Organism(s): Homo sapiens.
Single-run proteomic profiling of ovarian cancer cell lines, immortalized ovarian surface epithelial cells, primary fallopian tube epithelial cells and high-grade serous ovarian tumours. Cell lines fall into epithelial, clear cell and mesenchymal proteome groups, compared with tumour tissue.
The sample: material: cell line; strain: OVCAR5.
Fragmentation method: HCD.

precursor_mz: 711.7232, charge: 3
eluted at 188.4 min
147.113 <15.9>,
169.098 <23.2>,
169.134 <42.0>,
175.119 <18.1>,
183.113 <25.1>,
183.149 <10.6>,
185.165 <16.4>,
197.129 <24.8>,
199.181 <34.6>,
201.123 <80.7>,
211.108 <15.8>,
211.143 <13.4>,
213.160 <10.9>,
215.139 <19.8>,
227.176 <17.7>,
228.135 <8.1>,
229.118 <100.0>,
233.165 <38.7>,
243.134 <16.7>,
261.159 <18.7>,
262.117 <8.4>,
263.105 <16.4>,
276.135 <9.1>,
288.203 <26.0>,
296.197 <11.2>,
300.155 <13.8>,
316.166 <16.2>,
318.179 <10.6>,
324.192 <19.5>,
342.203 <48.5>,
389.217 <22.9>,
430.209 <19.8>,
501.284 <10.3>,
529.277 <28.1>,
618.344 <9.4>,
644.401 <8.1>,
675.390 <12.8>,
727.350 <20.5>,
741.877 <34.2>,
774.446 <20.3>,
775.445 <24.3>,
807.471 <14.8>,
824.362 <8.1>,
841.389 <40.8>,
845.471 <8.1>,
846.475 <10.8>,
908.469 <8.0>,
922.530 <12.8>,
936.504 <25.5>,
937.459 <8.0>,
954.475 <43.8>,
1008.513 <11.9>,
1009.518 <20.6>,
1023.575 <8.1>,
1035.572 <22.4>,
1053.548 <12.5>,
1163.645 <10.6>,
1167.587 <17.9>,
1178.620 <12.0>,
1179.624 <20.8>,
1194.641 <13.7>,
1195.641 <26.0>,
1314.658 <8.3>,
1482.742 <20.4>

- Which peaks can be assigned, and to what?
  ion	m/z
y1	147.113
int PA	169.098
int PV-CO	169.134
int LP-CO	183.149
int VI-CO	185.165
int PV	197.129
int LI-CO	199.181
a2	201.123
b2-H2O	211.108
int LP	211.143
int VI	213.160
int LI	227.176
int IN	228.135
b2	229.118
y2	261.159
int FN	262.117
int PAF	316.166
y3	318.179
b3-H2O	324.192
b3	342.203
y4	389.217
int PAFN	430.209
int PAFNV	529.277
y8	727.350
y15²⁺	741.877
y9-NH3	824.362
y9	841.389
y10-NH3	937.459
y10	954.475
y11	1053.548
y12	1167.587
y13	1314.658
y15	1482.742

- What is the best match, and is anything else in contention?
  DLILPVPAFNVINGGSHAGNK, secure

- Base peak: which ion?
  m/z 229.118, ion b2, the first 2 residues (DL), charge 1+.

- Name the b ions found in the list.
  b2 and b3.